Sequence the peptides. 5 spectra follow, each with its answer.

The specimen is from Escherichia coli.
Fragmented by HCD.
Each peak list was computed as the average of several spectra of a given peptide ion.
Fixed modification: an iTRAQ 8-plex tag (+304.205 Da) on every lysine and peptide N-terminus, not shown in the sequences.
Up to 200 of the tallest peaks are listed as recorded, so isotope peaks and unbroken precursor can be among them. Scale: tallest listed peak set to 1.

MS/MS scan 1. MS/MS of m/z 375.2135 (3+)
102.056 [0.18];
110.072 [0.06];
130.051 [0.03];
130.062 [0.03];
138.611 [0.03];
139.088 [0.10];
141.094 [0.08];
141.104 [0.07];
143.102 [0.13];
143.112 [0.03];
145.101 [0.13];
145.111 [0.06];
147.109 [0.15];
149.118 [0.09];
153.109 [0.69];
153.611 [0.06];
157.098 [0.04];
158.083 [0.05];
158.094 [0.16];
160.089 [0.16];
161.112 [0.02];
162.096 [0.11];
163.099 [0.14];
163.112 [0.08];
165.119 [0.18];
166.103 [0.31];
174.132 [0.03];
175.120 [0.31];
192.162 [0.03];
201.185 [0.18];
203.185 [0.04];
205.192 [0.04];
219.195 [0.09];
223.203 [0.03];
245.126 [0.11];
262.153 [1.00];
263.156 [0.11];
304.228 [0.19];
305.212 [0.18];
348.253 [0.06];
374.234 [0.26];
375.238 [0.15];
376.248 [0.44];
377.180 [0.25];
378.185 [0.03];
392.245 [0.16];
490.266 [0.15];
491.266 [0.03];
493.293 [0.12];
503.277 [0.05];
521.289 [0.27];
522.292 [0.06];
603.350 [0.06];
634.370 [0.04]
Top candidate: SELLDSR [0.99]
PTMs: only the fixed ones
Monoisotopic mass: 1122.6188 Da
Bonds covered: 6 of 6
Fragment ions:
ion	m/z
imm. E	102.06
y1-NH3+	158.09
y1+	175.12
y2-NH3+	245.13
y2+	262.15
y2+ 13C	263.16
tag ion	305.21
y3+	377.18
y3+ 13C	378.19
b1+	392.25
y4+	490.27
y4+ 13C	491.27
a2+	493.29
b2-H2O+	503.28
b2+	521.29
b2+ 13C	522.29
y5+	603.35
b3+	634.37

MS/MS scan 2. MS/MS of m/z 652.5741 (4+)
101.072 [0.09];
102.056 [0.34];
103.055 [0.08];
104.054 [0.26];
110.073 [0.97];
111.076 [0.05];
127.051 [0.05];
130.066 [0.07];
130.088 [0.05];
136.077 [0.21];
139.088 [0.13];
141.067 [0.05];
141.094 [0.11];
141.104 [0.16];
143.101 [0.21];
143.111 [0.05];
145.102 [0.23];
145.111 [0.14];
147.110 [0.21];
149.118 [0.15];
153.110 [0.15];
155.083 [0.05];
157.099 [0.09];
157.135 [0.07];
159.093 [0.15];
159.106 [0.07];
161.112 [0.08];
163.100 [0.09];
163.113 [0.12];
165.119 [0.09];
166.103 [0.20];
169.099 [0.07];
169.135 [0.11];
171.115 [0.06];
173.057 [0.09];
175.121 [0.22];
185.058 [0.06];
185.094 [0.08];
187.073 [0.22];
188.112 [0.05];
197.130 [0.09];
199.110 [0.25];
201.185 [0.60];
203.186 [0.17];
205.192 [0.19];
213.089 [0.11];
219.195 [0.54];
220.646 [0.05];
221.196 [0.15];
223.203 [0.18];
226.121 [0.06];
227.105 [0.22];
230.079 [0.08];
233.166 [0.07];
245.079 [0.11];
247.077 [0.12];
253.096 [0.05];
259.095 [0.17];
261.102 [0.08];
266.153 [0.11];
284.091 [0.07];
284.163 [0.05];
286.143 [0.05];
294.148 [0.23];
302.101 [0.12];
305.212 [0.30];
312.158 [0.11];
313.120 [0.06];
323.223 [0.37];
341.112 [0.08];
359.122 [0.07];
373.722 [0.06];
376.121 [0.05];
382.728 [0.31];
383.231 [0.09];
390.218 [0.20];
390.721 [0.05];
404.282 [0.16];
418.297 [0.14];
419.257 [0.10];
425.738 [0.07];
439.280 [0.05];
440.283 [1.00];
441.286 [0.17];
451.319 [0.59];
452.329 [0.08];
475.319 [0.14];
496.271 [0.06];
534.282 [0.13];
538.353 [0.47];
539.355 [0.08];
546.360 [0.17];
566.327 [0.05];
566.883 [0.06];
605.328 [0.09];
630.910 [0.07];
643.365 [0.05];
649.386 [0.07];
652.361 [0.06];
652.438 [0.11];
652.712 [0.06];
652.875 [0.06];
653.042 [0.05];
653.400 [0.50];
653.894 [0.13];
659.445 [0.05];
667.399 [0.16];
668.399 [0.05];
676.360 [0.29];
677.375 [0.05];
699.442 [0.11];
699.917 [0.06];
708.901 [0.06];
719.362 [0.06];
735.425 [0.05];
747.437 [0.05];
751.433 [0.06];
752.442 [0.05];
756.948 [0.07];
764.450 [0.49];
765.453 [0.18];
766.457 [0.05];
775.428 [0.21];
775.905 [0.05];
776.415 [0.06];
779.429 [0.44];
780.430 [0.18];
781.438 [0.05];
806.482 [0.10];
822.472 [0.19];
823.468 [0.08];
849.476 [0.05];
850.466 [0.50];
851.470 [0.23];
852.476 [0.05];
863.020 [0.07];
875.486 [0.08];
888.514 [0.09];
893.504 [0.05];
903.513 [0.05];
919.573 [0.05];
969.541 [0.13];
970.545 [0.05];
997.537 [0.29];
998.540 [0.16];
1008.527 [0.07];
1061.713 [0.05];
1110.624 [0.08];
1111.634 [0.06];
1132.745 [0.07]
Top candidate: Q[Gln->pyro-Glu]TVYAFLGDGEMDEPESK [0.99]
PTMs: cyclisation to pyroglutamate on Q1
Monoisotopic mass: 2606.2672 Da
Bonds covered: 9 of 17
Protein's organism: Escherichia coli
Fragment ions:
ion	m/z
imm. E	102.06
imm. M	104.05
imm. Y	136.08
int(GDG)	230.08
int(DGE-H2O)	284.09
int(LGD)	286.14
int(DGE)	302.10
tag ion	305.21
int(GDGE)	359.12
y4-H2O++	373.72
int(EMD)	376.12
y4++	382.73
y4++ 13C	383.23
y1+	451.32
y1+ 13C	452.33
y2+	538.35
y2+ 13C	539.36
y3-H2O+	649.39
y3+	667.40
y3+ 13C	668.40
a4+	751.43
a4+ 13C	752.44
y4+	764.45
y4+ 13C	765.45
y4+ 13C2	766.46
b4+	779.43
b4+ 13C	780.43
b4+ 13C2	781.44
a5+	822.47
a5+ 13C	823.47
b5+	850.47
b5+ 13C	851.47
b5+ 13C2	852.48
y5-H2O+	875.49
a6+	969.54
a6+ 13C	970.55
b6+	997.54
b6+ 13C	998.54
y6+	1008.53
b7+	1110.62
b7+ 13C	1111.63

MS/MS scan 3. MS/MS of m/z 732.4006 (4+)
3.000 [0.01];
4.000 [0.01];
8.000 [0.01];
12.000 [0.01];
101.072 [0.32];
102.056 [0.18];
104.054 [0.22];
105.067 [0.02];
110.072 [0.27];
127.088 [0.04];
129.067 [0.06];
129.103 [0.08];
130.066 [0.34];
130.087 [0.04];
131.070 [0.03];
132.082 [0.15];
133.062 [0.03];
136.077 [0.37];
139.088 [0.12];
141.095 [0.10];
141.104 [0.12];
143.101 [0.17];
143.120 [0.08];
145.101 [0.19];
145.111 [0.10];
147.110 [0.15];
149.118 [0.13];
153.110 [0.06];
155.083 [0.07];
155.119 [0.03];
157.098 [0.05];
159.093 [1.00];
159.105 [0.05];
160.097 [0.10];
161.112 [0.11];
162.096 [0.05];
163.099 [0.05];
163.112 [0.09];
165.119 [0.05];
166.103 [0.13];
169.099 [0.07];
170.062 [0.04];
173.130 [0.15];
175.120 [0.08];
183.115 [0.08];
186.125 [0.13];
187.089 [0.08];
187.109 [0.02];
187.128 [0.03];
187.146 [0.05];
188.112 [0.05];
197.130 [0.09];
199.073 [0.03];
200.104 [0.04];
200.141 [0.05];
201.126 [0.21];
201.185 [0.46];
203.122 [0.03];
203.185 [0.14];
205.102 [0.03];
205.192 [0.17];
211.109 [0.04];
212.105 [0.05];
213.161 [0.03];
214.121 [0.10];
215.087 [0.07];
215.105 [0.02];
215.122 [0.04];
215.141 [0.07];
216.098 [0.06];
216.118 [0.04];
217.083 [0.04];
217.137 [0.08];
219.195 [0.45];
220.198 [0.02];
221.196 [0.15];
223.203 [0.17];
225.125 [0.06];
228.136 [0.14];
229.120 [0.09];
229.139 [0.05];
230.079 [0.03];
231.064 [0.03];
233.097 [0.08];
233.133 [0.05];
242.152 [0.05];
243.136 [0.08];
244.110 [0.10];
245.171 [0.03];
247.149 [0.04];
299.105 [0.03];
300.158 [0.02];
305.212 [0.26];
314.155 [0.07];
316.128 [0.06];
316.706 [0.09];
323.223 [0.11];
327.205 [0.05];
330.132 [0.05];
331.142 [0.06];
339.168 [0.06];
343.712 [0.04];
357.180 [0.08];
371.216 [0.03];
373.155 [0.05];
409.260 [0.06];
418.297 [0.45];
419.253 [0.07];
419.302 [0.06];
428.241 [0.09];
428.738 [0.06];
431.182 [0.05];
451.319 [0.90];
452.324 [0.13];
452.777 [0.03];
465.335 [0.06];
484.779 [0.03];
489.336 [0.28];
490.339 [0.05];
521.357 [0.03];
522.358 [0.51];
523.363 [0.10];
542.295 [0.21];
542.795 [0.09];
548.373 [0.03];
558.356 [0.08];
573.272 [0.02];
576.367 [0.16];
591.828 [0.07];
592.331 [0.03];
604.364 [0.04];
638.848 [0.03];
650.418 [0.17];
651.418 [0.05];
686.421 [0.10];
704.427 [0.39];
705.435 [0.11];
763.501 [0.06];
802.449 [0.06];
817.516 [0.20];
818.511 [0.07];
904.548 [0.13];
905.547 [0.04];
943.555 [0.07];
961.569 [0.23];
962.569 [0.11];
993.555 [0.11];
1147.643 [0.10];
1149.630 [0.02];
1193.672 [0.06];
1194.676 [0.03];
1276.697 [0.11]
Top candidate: LASQLSGWELNVMTVDDLQAK [0.99]
PTMs: only the fixed ones
Monoisotopic mass: 2925.5731 Da
Bonds covered: 15 of 20
Protein's organism: Escherichia coli
Fragment ions:
ion	m/z
imm. Q	101.07
imm. E	102.06
imm. M	104.05
imm. W	159.09
imm. W 13C	160.10
tag ion	305.21
int(LNV)	327.21
int(VDD)	330.13
int(SGW)	331.14
int(ELN-H2O)	339.17
int(ELN)	357.18
int(GWE)	373.16
b1+	418.30
b1+ 13C	419.30
int(TVDD)	431.18
y1+	451.32
y1+ 13C	452.32
b2+	489.34
b2+ 13C	490.34
y2+	522.36
y2+ 13C	523.36
a3+	548.37
b3-H2O+	558.36
b3+	576.37
y3+	650.42
y3+ 13C	651.42
b4-H2O+	686.42
b4+	704.43
b4+ 13C	705.44
y4+	763.50
b5+	817.52
b5+ 13C	818.51
b6+	904.55
b6+ 13C	905.55
b7-H2O+	943.56
b7+	961.57
b7+ 13C	962.57
y6+	993.56
b8+	1147.64
y8+	1193.67
y8+ 13C	1194.68
b9+	1276.70

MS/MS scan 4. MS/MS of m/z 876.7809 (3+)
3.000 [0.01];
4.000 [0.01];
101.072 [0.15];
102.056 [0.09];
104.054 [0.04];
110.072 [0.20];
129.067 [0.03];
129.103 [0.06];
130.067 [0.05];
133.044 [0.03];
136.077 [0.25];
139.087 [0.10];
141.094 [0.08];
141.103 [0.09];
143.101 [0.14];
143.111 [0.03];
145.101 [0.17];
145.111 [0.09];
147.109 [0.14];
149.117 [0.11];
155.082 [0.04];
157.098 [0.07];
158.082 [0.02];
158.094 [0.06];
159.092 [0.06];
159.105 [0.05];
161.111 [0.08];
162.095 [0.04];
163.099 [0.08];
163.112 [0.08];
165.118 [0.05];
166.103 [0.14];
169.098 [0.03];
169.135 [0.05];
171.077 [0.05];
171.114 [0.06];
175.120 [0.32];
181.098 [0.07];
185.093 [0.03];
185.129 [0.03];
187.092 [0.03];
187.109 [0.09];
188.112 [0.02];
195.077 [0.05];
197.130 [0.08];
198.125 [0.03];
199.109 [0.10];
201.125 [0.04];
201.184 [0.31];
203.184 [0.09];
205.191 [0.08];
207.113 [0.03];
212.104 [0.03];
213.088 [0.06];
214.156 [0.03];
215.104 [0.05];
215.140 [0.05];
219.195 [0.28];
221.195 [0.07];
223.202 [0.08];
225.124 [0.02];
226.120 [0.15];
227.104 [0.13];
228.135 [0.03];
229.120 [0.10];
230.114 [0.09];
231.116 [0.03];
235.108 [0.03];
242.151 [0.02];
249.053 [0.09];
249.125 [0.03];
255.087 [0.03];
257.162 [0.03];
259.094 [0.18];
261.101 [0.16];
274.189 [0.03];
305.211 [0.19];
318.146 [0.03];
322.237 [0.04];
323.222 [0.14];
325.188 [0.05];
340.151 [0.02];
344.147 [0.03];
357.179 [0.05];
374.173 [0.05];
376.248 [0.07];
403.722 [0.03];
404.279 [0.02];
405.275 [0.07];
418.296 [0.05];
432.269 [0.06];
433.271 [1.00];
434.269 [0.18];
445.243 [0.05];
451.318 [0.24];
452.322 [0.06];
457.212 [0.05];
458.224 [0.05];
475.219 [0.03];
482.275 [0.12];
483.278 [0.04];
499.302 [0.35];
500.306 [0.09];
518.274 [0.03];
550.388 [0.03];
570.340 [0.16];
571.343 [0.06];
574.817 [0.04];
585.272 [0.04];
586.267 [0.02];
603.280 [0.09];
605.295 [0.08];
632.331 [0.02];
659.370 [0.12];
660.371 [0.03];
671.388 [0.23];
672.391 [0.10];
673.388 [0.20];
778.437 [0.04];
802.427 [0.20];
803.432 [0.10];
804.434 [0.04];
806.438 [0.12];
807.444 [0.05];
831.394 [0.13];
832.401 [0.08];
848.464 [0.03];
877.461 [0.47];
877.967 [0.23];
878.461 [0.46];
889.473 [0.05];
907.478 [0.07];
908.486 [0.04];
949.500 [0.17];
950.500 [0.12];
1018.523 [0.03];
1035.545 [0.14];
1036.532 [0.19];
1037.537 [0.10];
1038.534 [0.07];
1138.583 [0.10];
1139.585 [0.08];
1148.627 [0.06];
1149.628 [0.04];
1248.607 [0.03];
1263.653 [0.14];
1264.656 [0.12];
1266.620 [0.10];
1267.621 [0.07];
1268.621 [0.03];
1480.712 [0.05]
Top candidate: QPEFTQIDVETSFMTAPQVR [0.99]
PTMs: only the fixed ones
Monoisotopic mass: 2627.3208 Da
Bonds covered: 16 of 19
Protein's organism: Escherichia coli
Fragment ions:
ion	m/z
imm. Q	101.07
imm. E	102.06
imm. M	104.05
y1-NH3+	158.09
y1+	175.12
y2-NH3+	257.16
y2+	274.19
tag ion	305.21
int(PQV)	325.19
int(DVE)	344.15
int(QID)	357.18
int(PEF)	374.17
a1+	405.28
b1+	433.27
b1+ 13C	434.27
int(TQID)	458.22
int(PEFT)	475.22
y4-NH3+	482.28
y4-NH3+ 13C	483.28
y4+	499.30
y4+ 13C	500.31
y5+	570.34
y5+ 13C	571.34
int(PEFTQ)	603.28
b3+	659.37
b3+ 13C	660.37
y6+	671.39
y6+ 13C	672.39
a4+	778.44
y7+	802.43
y7+ 13C	803.43
y7+ 13C2	804.43
b4+	806.44
b4+ 13C	807.44
b5-H2O+	889.47
b5+	907.48
b5+ 13C	908.49
y8+	949.50
y8+ 13C	950.50
b6-NH3+	1018.52
b6+	1035.55
y9+	1036.53
y9+ 13C	1037.54
y9+ 13C2	1038.53
b7+	1148.63
b7+ 13C	1149.63
y11-H2O+	1248.61
b8+	1263.65
b8+ 13C	1264.66
y11+	1266.62
y11+ 13C	1267.62
y11+ 13C2	1268.62
y13+	1480.71

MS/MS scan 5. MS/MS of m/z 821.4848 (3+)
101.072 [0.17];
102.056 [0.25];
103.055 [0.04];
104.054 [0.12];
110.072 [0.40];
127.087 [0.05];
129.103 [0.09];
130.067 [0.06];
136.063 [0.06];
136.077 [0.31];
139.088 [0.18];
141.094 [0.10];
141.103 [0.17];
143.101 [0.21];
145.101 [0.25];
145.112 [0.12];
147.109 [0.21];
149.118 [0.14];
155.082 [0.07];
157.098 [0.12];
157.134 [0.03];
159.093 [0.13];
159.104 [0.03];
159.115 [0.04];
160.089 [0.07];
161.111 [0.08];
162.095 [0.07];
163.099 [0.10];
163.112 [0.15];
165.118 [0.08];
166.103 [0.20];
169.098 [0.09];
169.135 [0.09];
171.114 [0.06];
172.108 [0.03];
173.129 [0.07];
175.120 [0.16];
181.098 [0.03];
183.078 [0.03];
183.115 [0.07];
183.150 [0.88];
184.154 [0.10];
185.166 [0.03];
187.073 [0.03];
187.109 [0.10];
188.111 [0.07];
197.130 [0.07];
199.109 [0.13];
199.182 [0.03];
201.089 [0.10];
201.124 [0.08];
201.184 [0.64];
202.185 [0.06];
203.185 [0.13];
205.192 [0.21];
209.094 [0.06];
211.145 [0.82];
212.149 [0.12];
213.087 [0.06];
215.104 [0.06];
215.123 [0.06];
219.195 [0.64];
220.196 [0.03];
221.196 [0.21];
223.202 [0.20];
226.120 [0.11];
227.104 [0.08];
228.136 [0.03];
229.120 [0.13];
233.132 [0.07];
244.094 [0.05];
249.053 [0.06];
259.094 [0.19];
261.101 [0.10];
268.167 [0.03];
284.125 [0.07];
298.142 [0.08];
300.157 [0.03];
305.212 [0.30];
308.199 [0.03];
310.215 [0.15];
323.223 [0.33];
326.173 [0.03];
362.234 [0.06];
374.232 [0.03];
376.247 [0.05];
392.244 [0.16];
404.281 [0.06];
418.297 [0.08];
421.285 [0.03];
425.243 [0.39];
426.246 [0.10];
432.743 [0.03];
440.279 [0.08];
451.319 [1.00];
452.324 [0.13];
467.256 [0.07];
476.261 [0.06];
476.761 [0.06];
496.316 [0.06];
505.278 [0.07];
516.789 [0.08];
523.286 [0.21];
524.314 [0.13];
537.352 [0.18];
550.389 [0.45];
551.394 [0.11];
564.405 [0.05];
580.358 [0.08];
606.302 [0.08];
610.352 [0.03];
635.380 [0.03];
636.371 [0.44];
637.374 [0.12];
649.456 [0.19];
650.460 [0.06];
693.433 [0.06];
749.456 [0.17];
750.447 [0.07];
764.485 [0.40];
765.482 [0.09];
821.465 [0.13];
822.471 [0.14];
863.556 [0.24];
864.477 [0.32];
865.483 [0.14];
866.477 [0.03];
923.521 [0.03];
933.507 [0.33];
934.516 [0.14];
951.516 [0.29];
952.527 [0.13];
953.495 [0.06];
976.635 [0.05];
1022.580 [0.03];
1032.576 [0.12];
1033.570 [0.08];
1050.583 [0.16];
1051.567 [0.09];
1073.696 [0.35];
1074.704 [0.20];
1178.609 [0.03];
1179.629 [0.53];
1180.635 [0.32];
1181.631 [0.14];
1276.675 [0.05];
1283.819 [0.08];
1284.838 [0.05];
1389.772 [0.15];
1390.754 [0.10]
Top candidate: SMLLDSVEPLPLVDVVK [0.99]
PTMs: only the fixed ones
Monoisotopic mass: 2461.4327 Da
Bonds covered: 16 of 16
Protein's organism: Escherichia coli
Fragment ions:
ion	m/z
imm. E	102.06
imm. M	104.05
tag ion	305.21
int(PLP)	308.20
int(PLV)	310.22
int(VEP)	326.17
y4-NH3++	374.23
b1+	392.24
int(PLPL)	421.29
int(PLVD)	425.24
int(PLVD) 13C	426.25
y1+	451.32
y1+ 13C	452.32
b2-H2O+	505.28
b2+	523.29
int(PLVDV)	524.31
y7++	537.35
y2+	550.39
y2+ 13C	551.39
int(PLPLVD)	635.38
b3+	636.37
b3+ 13C	637.37
y3+	649.46
y3+ 13C	650.46
b4+	749.46
b4+ 13C	750.45
y4+	764.49
y4+ 13C	765.48
y5+	863.56
b5+	864.48
b5+ 13C	865.48
b5+ 13C2	866.48
a6+	923.52
b6-H2O+	933.51
b6-H2O+ 13C	934.52
b6+	951.52
b6+ 13C	952.53
y6+	976.64
a7+	1022.58
b7-H2O+	1032.58
b7-H2O+ 13C	1033.57
b7+	1050.58
y7+	1073.70
y7+ 13C	1074.70
b8+	1179.63
b8+ 13C	1180.64
b8+ 13C2	1181.63
b9+	1276.68
y9+	1283.82
y9+ 13C	1284.84
b10+	1389.77
b10+ 13C	1390.75